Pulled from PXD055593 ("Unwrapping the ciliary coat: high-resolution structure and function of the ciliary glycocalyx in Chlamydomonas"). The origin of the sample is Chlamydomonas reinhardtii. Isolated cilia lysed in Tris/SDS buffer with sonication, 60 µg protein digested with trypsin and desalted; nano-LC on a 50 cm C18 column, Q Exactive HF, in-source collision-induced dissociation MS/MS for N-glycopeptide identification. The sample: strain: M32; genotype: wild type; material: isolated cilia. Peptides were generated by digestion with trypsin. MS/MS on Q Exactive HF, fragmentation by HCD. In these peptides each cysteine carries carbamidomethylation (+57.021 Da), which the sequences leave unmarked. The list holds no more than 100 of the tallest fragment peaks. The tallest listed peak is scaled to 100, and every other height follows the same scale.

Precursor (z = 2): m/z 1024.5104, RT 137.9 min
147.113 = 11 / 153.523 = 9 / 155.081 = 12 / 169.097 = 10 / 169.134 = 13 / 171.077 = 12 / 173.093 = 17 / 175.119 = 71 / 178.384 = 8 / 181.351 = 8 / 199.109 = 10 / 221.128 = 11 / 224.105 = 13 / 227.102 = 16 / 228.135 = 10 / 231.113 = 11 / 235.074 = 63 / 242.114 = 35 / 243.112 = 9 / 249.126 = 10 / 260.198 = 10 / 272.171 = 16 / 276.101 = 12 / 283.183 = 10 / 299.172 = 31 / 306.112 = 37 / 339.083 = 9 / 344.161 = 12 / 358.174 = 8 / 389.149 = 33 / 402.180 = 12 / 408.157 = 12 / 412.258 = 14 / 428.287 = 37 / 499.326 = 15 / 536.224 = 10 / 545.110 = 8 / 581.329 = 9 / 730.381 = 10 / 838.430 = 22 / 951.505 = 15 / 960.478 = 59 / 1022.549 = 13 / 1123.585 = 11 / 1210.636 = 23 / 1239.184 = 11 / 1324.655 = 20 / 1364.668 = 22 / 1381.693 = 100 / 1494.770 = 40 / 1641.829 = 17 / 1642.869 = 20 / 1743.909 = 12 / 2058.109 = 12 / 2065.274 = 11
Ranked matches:
1. M[Oxidation]SATFIGNSTAIQEMFKR, probability 99%
Mods: oxidation on M1 | Calculated mass: 2046.9867 Da | Precursor mass error: +9.5 ppm | Explained intensity: 58% | Cleavages seen: 13 of 17 | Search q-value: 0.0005 | Source protein: Tubulin beta-1/beta-2 chain (TUBB1, P04690) | Species: Chlamydomonas reinhardtii | Precursor neutral mass: 2047.006 Da | Order not fixed by the main ion series: M1-S2, Q13-E14, M15-K17
Marked peaks: 175.119 y(1); 581.329 y(4); 838.430 y(6); 951.505 y(7); 1022.549 y(8); 1123.585 y(9); 1210.636 y(10); 1324.655 y(11); 1381.693 y(12); 1494.770 y(13); 1641.829 y(14); 235.074 b(2); 306.112 b(3); 1364.668 y(12)-NH3; 171.077 b(2)-CH4SO; 242.114 b(3)-CH4SO; 389.149 b(4)-H2O; 536.224 b(5)-H2O; 155.081 internal-AT-H2O; 173.093 internal-AT; 221.128 internal-TF-CO; 231.113 internal-TF-H2O; 249.126 internal-TF; 408.157 internal-EMF